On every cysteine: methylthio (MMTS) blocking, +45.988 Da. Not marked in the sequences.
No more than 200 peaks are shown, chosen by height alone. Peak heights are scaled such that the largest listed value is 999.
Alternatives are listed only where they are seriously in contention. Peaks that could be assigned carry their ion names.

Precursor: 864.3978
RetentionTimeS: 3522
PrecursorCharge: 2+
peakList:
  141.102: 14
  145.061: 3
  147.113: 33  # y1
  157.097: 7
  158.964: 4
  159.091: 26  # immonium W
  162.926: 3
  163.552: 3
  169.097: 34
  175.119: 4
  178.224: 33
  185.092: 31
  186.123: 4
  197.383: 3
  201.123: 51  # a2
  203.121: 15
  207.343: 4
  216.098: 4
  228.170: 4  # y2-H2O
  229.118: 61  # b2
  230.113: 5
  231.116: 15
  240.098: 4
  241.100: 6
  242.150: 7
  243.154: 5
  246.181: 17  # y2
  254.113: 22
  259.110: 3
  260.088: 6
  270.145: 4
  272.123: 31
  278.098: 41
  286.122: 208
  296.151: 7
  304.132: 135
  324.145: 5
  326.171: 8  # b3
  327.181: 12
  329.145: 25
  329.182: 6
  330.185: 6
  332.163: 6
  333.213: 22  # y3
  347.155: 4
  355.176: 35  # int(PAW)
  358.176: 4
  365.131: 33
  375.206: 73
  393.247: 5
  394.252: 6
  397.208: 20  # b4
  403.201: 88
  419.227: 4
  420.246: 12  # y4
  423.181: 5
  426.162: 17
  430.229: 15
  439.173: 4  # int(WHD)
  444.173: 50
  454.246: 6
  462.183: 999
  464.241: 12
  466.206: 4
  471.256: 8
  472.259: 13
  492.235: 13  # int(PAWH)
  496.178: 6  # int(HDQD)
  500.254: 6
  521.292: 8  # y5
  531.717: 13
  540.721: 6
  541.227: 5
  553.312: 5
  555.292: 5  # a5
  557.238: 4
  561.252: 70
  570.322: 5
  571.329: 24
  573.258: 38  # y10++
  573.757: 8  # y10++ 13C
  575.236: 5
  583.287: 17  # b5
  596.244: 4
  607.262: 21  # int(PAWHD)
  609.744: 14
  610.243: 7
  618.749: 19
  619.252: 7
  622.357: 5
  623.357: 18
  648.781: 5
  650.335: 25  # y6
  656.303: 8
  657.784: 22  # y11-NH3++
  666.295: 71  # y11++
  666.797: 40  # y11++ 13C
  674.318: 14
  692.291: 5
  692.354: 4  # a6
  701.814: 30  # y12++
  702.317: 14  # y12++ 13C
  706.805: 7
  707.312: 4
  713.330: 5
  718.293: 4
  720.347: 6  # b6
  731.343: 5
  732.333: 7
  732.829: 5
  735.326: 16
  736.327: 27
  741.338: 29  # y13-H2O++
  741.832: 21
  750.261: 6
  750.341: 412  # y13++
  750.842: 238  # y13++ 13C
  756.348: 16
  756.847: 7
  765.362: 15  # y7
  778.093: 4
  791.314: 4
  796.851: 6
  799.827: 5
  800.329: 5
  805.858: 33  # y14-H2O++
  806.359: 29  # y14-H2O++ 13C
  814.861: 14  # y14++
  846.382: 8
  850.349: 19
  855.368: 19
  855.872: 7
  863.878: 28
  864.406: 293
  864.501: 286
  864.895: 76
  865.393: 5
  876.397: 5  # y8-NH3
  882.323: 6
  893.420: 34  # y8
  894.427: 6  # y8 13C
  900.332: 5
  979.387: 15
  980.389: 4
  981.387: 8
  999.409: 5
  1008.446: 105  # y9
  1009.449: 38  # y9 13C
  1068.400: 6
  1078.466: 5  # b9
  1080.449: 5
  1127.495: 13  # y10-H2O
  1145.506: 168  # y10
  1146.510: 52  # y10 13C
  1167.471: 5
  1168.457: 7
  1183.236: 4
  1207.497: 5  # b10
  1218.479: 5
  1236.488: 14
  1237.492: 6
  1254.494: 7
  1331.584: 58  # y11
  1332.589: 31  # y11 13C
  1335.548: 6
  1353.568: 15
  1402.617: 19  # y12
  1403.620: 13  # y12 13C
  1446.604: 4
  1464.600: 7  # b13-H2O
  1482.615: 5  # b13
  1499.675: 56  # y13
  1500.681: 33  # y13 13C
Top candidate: VEPAWHDQDETSSVK (99%)
Elemental formula: C74H110N20O28 | Precursor mass error: +0.7 ppm | Intensity explained: 38% | Bond coverage: 14 of 14 | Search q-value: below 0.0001 | From protein: La-related protein 1 (Larp1, Q6ZQ58) | Organism: Mus musculus | Order not fixed by the main ion series: none

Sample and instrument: The sample is from Mus musculus. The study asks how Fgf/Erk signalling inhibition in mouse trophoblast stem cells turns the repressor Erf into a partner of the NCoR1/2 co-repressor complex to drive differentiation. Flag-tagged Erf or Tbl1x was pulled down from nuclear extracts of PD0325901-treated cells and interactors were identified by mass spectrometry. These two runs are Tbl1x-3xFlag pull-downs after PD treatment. Sample details: strain: TSGFP trophoblast stem cell line; material: trophoblast stem cells; genotype: Tbl1x-3xFlag overexpression; treatment: PD0325901; dose: 3 µM; extract: anti-FLAG co-immunoprecipitation of nuclear extract, on-bead digest; method: Orbitrap Fusion Lumos. Proteins were digested with trypsin. Fragmented using HCD.